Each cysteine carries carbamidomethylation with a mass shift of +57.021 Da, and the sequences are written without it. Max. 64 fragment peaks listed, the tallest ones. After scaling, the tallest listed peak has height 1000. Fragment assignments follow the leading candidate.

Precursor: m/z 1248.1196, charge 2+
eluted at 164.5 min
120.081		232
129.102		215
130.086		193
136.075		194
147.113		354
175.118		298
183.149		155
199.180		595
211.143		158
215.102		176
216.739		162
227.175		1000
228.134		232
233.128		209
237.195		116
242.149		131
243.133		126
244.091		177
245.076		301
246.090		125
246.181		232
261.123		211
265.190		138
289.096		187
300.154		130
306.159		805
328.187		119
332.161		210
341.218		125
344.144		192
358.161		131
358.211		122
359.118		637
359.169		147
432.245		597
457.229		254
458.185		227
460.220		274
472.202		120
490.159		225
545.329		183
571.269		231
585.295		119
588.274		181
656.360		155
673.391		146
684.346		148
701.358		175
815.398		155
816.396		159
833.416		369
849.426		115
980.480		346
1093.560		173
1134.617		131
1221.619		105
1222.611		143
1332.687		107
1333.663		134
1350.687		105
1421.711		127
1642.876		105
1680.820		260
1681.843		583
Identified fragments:
147.113: y_1
246.181: y_2
432.245: y_4
545.329: y_5
673.391: y_6
833.416: y_7
980.480: y_8
1093.560: y_9
1221.619: y_10
1680.820: y_14
227.175: b_2
684.346: b_6
815.398: b_7
129.102: y_1-H2O
130.086: y_1-NH3
656.360: y_6-NH3
816.396: y_7-NH3
199.180: a_2
300.154: LGE internal
328.187: LVD internal
332.161: PYA internal
344.144: VDE internal
359.118: DEN internal
457.229: LVDE internal
458.185: VDEN internal
460.220: PYAQ internal
490.159: DENM internal
588.274: PYAQQ internal
701.358: PYAQQL internal
120.081: Imm-F
136.075: Imm-Y
Candidate sequences:
1) ILVDENMPYAQQLFCQLGEVK | 99%
PTMs: only the fixed ones
Formula: C111H175N27O34S2
Mass error: +0.4 ppm
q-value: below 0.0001
Protein: Erythronate-4-phosphate dehydrogenase (pdxB, B4EZF9)
Position in protein: 3-23
Species: Proteus mirabilis
Neutral mass: 2494.225 Da

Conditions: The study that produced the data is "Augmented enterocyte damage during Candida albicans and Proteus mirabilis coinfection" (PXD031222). Species in the dataset: Candida albicans and Proteus mirabilis HI4320. Conditions of this sample: strain: HI4320; medium: KBM cell culture medium; treatment: none (unconditioned medium); time: 5 h. enzyme=trypsin. Instrument | Q Exactive HF.